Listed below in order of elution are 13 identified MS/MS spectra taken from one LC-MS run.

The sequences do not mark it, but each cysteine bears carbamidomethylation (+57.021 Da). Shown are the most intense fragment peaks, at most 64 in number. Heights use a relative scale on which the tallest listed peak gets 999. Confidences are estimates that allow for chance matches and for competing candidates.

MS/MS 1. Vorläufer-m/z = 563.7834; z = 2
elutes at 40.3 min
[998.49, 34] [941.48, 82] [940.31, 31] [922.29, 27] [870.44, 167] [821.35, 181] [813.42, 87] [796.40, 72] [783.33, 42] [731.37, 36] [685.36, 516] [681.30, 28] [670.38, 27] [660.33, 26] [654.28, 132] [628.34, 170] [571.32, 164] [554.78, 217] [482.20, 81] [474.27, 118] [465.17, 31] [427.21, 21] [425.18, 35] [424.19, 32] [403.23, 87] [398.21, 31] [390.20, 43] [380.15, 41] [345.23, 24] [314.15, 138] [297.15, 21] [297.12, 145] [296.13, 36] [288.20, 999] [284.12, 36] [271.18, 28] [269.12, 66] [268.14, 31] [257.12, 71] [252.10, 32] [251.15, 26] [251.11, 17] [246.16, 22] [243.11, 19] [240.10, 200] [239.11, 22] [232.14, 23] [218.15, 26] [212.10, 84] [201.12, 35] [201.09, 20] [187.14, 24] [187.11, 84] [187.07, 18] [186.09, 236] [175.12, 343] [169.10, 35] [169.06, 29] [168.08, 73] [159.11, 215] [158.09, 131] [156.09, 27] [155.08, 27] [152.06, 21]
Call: QGAGQGGPADLR
How sure: near certain, 99%
Error: -0.4 ppm
Fragment assignments:
internal GP 155.08
a2 158.09
b2-H2O 168.08
b2-NH3 169.06
internal PA 169.10
y1 175.12
b2 186.09
internal AD 187.07
internal GGP 212.10
b3-H2O 239.11
b3-NH3 240.10
internal GQG 243.11
b3 257.12
y2-NH3 271.18
internal PAD 284.12
y2 288.20
b4-H2O 296.13
b4-NH3 297.12
b4 314.15
y8-H2O^2 398.21
y3 403.23
b5-H2O 424.19
b5-NH3 425.18
y9-NH3^2 427.21
y4 474.27
b6-NH3 482.20
precursor-H2O^2 554.78
y5 571.32
y6 628.34
y7 685.36
y8-NH3 796.40
y8 813.42
b10-H2O 821.35
y9 870.44
y10 941.48

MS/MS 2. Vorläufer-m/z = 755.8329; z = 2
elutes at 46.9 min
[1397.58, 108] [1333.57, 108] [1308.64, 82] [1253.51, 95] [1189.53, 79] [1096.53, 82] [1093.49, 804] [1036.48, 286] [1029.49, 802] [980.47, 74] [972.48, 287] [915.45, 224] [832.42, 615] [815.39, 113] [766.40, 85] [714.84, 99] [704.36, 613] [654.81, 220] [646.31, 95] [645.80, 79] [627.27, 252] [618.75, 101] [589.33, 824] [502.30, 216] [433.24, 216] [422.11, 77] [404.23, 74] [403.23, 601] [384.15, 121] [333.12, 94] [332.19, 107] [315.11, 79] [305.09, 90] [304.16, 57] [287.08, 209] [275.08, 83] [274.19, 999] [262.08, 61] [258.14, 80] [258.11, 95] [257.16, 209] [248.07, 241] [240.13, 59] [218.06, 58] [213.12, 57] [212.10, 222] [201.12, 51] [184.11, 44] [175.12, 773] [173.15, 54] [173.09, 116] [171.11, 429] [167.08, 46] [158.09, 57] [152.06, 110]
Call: IGSCGGM(ox)QDSVEVR
How sure: near certain, 99%
Error: -2.6 ppm
Fragment assignments:
y1-NH3 158.09
b2 171.11
y1 175.12
internal CG 218.06
b3-H2O 240.13
internal SC 248.07
y2-NH3 257.16
b3 258.14
internal GGM(ox) 262.08
y2 274.19
internal CGG 275.08
internal GSC-H2O 287.08
internal GSC 305.09
internal GM(ox)Q 333.12
y3 403.23
internal CGGM(ox) 422.11
y4 502.30
y5 589.33
y11-NH3^2 618.75
y11^2 627.27
y6 704.36
y7-NH3 815.39
y7 832.42
y8-CH4SO 915.45
y9-CH4SO 972.48
y10-CH4SO 1029.49
y9 1036.48
y10 1093.49
y11-CH4SO 1189.53
y13 1397.58

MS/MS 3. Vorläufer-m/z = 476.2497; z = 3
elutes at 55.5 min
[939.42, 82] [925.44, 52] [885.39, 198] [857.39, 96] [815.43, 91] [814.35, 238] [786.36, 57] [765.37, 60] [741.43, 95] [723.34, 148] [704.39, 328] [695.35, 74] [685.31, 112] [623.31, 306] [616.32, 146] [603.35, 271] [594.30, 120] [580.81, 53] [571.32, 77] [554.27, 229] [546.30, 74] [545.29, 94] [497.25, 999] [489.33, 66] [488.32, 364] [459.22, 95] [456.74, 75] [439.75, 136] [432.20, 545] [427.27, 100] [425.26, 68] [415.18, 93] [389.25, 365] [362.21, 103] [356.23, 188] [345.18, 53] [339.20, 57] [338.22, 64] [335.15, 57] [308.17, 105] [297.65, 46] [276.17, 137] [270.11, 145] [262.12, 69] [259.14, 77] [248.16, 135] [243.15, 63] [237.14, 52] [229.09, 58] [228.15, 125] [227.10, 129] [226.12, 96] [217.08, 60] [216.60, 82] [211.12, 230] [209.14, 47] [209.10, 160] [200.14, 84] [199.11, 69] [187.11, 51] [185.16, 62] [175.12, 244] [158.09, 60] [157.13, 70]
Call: ARPGDPETDVLTR
How sure: very likely, 90%
Error: +4.2 ppm
Fragment assignments:
y1-NH3 158.09
y1 175.12
internal PE-CO 199.11
b2-NH3 211.12
internal TD 217.08
internal PE 227.10
b2 228.15
y2-NH3 259.14
internal PGD 270.11
y2 276.17
b6^2 297.65
b3-NH3 308.17
y3 389.25
y8-H2O^2 456.74
y4 488.32
b5 497.25
b6 594.30
y5 603.35
a7 695.35
y6 704.39
b7 723.34
y7-H2O 815.43
b9 939.42
Looks chimeric with: KNIASGVAHVNSTFNNTK, charge 4, m/z 476.25; its peaks: b2 243.15, y2 248.16, b3 356.23, b4 427.27, b6 571.32, y5 623.31, b8 741.43, y8 925.44

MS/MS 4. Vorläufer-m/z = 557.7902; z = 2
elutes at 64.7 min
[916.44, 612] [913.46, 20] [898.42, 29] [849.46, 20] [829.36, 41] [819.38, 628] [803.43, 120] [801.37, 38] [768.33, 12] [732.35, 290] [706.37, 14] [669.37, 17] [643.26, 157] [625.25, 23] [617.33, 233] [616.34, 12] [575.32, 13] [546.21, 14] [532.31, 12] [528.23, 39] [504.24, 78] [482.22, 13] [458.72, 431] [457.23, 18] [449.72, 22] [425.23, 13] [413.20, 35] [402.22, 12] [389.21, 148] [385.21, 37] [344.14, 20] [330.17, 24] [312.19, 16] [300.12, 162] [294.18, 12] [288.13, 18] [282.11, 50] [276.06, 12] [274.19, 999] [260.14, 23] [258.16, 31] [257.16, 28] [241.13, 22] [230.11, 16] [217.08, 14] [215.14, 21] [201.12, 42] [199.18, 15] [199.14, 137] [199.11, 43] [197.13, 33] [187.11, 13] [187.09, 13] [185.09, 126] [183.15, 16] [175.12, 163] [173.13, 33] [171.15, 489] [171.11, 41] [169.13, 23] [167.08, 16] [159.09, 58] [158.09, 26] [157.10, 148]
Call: VVPSDLDDVR
How sure: near certain, 99%
Error: -0.7 ppm
Fragment assignments:
internal PS-CO 157.10
y1-NH3 158.09
internal PS-H2O 167.08
internal VP-CO 169.13
a2 171.15
y1 175.12
internal PS 185.09
internal VP 197.13
b2 199.14
y2-NH3 257.16
y2 274.19
internal PSD-H2O 282.11
internal PSD 300.12
internal DLD 344.14
y3 389.21
internal PSDL 413.20
y8-H2O^2 449.72
y8^2 458.72
y4 504.24
internal PSDLD 528.23
y5 617.33
internal PSDLDD 643.26
y6 732.35
y7-H2O 801.37
y7 819.38
y8-H2O 898.42
y8 916.44

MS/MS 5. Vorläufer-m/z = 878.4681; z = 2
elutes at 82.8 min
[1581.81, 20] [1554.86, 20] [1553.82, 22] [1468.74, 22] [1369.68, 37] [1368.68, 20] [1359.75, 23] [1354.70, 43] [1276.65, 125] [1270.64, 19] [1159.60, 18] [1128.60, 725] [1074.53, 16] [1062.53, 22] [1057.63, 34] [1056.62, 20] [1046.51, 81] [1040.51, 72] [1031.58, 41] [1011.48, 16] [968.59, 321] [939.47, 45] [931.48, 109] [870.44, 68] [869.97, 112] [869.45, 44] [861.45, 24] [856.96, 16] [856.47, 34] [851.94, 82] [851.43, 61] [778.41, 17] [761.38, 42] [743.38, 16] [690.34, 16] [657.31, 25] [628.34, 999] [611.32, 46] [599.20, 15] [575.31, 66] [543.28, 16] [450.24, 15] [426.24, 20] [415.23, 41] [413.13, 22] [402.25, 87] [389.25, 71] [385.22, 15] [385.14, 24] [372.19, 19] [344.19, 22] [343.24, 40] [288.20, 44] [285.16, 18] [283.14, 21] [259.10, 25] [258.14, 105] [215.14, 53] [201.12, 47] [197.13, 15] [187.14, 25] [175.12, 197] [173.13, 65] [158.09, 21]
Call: SLGINTLTGRDPENLR
How sure: very likely, 90%
Error: -3.3 ppm
Fragment assignments:
y1-NH3 158.09
a2 173.13
y1 175.12
internal TL-CO 187.14
internal TL-H2O 197.13
b2 201.12
internal TL 215.14
b3 258.14
internal GIN 285.16
y2 288.20
y3-NH3 385.22
y3 402.25
y5-NH3 611.32
y5 628.34
y14^2 778.41
y8-NH3 939.47
y9-NH3 1040.51
b11 1128.60
b13 1354.70
y12-NH3 1368.68
b14 1468.74
a15 1553.82
b15 1581.81

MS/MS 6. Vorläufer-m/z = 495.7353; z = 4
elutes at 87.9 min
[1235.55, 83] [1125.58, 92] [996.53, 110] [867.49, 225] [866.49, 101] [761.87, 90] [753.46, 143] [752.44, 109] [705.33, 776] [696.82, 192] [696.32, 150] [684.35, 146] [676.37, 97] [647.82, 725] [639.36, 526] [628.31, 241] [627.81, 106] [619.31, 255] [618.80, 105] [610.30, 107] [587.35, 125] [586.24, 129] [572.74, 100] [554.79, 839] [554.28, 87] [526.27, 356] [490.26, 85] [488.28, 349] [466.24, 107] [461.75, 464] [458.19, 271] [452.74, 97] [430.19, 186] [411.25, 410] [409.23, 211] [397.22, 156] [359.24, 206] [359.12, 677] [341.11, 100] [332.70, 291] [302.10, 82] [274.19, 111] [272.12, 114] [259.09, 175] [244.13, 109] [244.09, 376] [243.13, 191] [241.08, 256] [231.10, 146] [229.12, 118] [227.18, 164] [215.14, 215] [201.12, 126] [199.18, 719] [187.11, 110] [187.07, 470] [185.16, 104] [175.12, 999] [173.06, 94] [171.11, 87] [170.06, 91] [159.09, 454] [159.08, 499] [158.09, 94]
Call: DAGDVIDGEWEEVRPHR
How sure: near certain, 99%
Error: -0.6 ppm
Fragment assignments:
y1-NH3 158.09
a2 159.08
imm(W) 159.09
internal GD 173.06
y1 175.12
b2 187.07
internal ID-CO 201.12
internal ID 229.12
internal EE-CO 231.10
internal EE-H2O 241.08
b3 244.09
internal EE 259.09
internal GDV 272.12
internal DGE 302.10
y5^2 332.70
b4-H2O 341.11
b4 359.12
y6^2 397.22
y3 409.23
a5 430.19
y7-H2O^2 452.74
b5 458.19
y7^2 461.75
y8^2 554.79
y9-H2O^2 610.30
y9^2 619.31
y10^2 647.82
y11-H2O^2 696.32
y11-NH3^2 696.82
y11^2 705.33
y12^2 761.87

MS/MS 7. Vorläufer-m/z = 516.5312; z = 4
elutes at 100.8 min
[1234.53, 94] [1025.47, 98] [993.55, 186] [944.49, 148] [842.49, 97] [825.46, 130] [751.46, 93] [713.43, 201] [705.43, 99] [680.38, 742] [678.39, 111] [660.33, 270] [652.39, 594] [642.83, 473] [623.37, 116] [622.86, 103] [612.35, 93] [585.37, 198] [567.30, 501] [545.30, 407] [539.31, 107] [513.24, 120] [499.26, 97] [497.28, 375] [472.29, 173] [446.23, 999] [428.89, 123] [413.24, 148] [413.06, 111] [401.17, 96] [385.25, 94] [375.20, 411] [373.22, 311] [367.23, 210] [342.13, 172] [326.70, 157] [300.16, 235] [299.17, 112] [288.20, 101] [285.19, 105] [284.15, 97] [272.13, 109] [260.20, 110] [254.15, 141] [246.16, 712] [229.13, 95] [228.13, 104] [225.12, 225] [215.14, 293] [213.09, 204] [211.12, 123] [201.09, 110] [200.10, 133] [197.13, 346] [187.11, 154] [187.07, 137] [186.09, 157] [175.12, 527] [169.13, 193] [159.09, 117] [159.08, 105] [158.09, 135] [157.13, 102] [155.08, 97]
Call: ARPGAGGLVPDETHFLNALK
How sure: very likely, 90%
Error: -0.1 ppm
Fragment assignments:
b2-NH3 211.12
y2 260.20
b7^2 284.15
y7-NH3^2 413.24
y11^3 428.89
a7 539.31
b7 567.30
y11^2 642.83
a8 652.39
b8 680.38
y6 705.43
y7-NH3 825.46
y7 842.49

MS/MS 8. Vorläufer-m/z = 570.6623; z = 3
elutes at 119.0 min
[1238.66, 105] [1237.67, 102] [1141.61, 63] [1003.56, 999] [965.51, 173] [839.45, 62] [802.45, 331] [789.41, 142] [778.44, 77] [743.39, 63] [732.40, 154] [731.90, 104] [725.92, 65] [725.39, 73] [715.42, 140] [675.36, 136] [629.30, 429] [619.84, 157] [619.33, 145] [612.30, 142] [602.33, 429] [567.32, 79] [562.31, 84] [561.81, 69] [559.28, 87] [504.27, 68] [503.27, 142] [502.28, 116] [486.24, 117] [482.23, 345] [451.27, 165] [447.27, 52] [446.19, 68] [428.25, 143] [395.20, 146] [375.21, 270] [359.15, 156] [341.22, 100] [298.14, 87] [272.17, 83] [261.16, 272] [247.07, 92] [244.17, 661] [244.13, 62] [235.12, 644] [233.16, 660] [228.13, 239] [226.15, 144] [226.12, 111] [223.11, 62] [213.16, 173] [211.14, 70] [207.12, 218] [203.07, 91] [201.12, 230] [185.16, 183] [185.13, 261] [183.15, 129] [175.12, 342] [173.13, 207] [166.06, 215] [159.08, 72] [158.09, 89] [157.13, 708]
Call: FLVLPHPQVLDYIR
How sure: very likely, 90%
Error: -0.8 ppm
Fragment assignments:
y1-NH3 158.09
y1 175.12
a2 233.16
b2 261.16
internal QVL 341.22
internal VLPH 447.27
y3 451.27
y8^2 502.28
y9-H2O^2 561.81
y9-H2O^2+i 562.31
y10^2 619.33
y10^2+i 619.84
y6 778.44
y8 1003.56
y10 1237.67
y10+i 1238.66
Looks chimeric with: ALSGVDSLYSIVQMPK, charge 3, m/z 569.97; its peaks: b2 185.13, y2 244.17, y3 375.21, b5 428.25, y5 602.33, y6 715.42, b8 743.39, y7 802.45, y8 965.51

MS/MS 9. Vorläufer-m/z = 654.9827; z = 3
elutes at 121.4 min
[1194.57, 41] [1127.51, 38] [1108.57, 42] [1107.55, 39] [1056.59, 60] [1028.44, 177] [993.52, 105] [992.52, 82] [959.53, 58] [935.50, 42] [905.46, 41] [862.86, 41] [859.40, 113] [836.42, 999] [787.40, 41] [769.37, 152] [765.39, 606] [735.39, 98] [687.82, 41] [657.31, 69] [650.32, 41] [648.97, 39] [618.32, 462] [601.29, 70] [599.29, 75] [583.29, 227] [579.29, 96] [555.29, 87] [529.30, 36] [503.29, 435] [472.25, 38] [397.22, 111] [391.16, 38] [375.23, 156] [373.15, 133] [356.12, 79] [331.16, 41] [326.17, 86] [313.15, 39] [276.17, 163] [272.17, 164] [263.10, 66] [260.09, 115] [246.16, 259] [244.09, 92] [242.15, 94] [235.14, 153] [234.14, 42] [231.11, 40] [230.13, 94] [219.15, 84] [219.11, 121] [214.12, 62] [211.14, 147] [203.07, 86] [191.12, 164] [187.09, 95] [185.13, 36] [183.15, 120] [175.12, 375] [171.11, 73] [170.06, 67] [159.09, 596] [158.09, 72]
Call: WADPLWSDGVAFDQVTR
How sure: near certain, 99%
Error: -0.5 ppm
Fragment assignments:
y1-NH3 158.09
imm(W) 159.09
internal VA 171.11
y1 175.12
internal PL-CO 183.15
internal AF-CO 191.12
internal SD 203.07
internal PL 211.14
internal AF 219.11
a2 230.13
internal DQ 244.09
internal SDG 260.09
internal FD 263.10
y2 276.17
internal DPL 326.17
b3 373.15
y3 375.23
internal FDQ 391.16
internal PLW 397.22
y4 503.29
a5 555.29
b5 583.29
y5-NH3 601.29
y5 618.32
y6 765.39
b6 769.37
y7 836.42
y8 935.50
y9 992.52
b9 1028.44
y10 1107.55
b10 1127.51
y11 1194.57

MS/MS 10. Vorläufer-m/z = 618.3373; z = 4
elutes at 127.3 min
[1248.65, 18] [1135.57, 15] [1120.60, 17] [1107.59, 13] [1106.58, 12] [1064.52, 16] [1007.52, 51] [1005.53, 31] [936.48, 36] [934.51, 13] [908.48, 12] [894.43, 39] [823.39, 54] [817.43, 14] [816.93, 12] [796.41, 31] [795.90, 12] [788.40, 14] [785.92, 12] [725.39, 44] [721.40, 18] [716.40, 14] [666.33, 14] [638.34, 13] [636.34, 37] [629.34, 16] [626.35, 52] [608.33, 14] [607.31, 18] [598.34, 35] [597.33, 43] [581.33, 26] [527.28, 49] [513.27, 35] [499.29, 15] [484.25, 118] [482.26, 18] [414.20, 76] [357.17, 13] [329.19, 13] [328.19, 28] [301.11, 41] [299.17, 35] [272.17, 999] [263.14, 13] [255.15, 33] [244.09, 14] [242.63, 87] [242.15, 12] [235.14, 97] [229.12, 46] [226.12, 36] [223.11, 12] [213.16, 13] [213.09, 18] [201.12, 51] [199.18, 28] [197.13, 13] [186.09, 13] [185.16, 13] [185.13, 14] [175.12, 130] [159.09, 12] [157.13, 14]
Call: IGQDLVLAGDILHSEALQLPDPR
How sure: very likely, 90%
Error: -1.1 ppm
Fragment assignments:
internal LA-CO 157.13
y1 175.12
internal LA 185.13
internal LV-CO 185.16
internal GQ 186.09
internal DL-CO 201.12
internal PD 213.09
internal LV 213.16
internal DL 229.12
internal LQ 242.15
y4^2 242.63
internal QD 244.09
y2-NH3 255.15
y2 272.17
b3 299.17
internal GQD 301.11
internal DLV 328.19
internal QDL 357.17
b4 414.20
y4 484.25
a5 499.29
b5 527.28
y5 597.33
b6 626.35
y6 725.39
b16^2 816.93
b16^2+i 817.43
y10-H2O 1107.59

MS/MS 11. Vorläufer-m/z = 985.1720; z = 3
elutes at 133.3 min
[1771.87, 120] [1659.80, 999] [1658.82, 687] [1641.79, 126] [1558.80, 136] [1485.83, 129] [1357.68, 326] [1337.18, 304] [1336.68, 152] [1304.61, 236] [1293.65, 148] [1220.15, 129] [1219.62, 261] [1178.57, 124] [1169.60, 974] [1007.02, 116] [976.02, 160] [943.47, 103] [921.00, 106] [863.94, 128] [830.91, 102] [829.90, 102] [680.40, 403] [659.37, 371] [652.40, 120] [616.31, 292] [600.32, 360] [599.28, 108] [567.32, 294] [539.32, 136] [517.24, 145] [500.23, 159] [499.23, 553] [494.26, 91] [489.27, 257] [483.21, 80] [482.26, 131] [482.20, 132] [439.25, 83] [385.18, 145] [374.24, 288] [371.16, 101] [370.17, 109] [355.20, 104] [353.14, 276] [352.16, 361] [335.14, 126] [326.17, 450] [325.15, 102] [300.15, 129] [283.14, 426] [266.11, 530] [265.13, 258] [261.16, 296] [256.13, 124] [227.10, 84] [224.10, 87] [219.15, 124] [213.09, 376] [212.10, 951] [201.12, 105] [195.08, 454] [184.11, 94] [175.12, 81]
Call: NPASFVPDILGALPEKGAAEAMDGIDLNK
How sure: very likely, 90%
Error: +1.3 ppm
Fragment assignments:
a2 184.11
b2-NH3 195.08
b2 212.10
internal PD 213.09
internal PE 227.10
internal PAS 256.13
y2 261.16
b3-H2O 265.13
b3-NH3 266.11
b3 283.14
internal PDI 326.17
b4-H2O 352.16
b4-NH3 353.14
internal PEK 355.20
b4 370.17
y3 374.24
internal PDIL 439.25
y4 489.27
b5-H2O 499.23
b5 517.24
internal PDILGA 567.32
b6-NH3 599.28
b6 616.31
y6 659.37
y16^2 829.90
y20^2 1007.02
y23^2 1169.60
y13 1304.61
y16-NH3 1641.79
y16 1658.82
y17 1771.87

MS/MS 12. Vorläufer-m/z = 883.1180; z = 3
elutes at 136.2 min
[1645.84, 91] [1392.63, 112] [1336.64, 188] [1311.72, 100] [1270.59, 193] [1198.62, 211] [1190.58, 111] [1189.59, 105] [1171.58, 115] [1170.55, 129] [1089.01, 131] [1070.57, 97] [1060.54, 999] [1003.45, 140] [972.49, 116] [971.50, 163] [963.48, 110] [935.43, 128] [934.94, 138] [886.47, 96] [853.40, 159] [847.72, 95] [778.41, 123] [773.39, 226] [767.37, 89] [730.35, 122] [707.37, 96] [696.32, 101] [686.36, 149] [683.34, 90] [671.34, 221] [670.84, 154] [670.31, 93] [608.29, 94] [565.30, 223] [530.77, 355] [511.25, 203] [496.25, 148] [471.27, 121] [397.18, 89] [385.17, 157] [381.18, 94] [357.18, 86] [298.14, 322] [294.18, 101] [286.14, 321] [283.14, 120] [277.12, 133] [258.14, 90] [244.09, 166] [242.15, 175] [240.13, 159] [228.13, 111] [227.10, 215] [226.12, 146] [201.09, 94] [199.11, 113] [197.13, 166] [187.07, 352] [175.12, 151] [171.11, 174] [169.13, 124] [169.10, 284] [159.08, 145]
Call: DKQMNILQVAGLFEPGQNVAEAFK
How sure: very likely, 90%
Error: -5.8 ppm
Fragment assignments:
b2-H2O 226.12
b2-NH3 227.10
internal VAG 228.13
internal AGL 242.15
internal PGQ 283.14
y2 294.18
internal PGQN 397.18
internal PGQNV 496.25
y10^2 530.77
y5 565.30
b6 730.35
y7 778.41
y9 963.48
b8 971.50
y10 1060.54
b9 1070.57
y11-H2O 1171.58
y11 1189.59
y11+i 1190.58
b11 1198.62
b12 1311.72
y12 1336.64

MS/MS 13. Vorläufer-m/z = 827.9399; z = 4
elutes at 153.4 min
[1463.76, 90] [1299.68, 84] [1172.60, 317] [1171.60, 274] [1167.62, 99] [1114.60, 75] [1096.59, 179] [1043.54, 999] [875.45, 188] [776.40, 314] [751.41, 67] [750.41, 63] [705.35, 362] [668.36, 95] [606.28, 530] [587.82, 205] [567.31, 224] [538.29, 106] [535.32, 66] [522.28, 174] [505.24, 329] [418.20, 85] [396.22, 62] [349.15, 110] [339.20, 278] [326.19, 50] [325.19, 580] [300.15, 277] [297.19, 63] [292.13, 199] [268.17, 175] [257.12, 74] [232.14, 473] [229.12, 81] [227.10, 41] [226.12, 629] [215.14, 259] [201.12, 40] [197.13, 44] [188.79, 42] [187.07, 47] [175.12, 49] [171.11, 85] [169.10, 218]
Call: EIPQVPLASGLETVLDALYQGAPAVAVTSADGR
How sure: very likely, 90%
Error: +0.2 ppm
Fragment assignments:
internal AP 169.10
internal GL 171.11
y1 175.12
internal DA 187.07
internal VP 197.13
internal TV 201.12
a2 215.14
internal PQ 226.12
internal LD 229.12
y2 232.14
internal QGA 257.12
internal PAV 268.17
internal YQ 292.13
internal GLE 300.15
internal PQV 325.19
internal IPQ 339.20
internal YQG 349.15
y4 418.20
y5 505.24
y11^2 522.28
internal PQVPL 535.32
b5 567.31
y6 606.28
y7 705.35
y8 776.40
y9 875.45
y11 1043.54
y12-H2O 1096.59
y12 1114.60
y13 1171.60
y13+i 1172.60
y14 1299.68

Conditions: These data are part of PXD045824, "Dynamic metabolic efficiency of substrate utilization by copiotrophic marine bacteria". The study's record names Alteromonas macleodii and Ruegeria pomeroyi DSS-3. Sample conditions: strain: DSS-3; material: cells; medium: acetate. The peptides result from digestion with trypsin. Instrument | Orbitrap Fusion.